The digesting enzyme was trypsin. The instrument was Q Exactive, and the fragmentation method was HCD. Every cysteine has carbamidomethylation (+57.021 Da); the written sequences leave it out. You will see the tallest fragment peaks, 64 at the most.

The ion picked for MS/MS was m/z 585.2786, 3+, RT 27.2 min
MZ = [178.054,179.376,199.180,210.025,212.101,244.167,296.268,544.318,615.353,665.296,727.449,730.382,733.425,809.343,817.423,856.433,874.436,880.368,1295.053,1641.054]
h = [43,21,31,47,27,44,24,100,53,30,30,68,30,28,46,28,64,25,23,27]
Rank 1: AAHAGGAESGAGSN(deam)AGVNVR
Confidence: good, 90%
Modified residues: deamidation on N14
Mass error: +0.0 ppm
Intensity explained: 53%
Measured neutral mass: 1752.814 Da
Order taken from the database: A1-E8, S9-G10, G16-R20
Peak annotations:
544.318	y5
615.353	y6
730.382	y7
817.423	y8
874.436	y9
665.296	b8
809.343	b10
856.433	y9-H2O